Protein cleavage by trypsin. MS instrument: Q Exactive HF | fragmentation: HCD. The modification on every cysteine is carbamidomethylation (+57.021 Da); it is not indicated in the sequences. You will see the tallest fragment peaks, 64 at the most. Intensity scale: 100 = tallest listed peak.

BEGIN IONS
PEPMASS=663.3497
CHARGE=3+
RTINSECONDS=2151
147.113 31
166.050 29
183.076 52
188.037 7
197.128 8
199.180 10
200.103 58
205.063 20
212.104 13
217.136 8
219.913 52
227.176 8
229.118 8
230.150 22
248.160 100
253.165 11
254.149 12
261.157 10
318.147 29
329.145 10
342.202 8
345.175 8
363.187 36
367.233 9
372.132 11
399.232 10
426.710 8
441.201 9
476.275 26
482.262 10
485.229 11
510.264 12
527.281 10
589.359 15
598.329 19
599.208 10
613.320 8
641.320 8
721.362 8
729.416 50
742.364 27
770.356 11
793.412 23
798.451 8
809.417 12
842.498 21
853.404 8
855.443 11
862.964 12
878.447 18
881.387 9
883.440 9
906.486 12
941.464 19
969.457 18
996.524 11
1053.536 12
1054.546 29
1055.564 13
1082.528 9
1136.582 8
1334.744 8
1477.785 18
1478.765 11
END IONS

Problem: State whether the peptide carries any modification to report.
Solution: Modified: yes (oxidation on M12).

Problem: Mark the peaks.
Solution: {"147.113": "y1", "183.076": "b2-NH3", "199.180": "int LL-CO", "200.103": "b2", "205.063": "int GM(ox)", "212.104": "int PN", "227.176": "int LL", "229.118": "int LD", "230.150": "y2-H2O", "248.160": "y2", "318.147": "int LGM(ox)", "329.145": "b3", "342.202": "int LLD", "345.175": "y3-H2O", "363.187": "y3", "372.132": "int PNC", "399.232": "int ELR", "476.275": "y4", "485.229": "b8²⁺", "589.359": "y5", "598.329": "b5", "729.416": "y7-CH4SO", "793.412": "y7", "809.417": "b7", "842.498": "y8-CH4SO", "906.486": "y8", "941.464": "a8", "969.457": "b8", "1054.546": "a9", "1082.528": "b9"}

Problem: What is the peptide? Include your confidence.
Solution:
- AQELRPNCLLGM(ox)LLDTK [99%]

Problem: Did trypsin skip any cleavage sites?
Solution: No site was missed.

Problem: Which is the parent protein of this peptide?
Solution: Pyruvate kinase (PF3D7_0626800, C6KTA4), residues 88 to 104.

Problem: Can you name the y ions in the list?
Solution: y1, y2, y3, y4, y5, y7 and y8.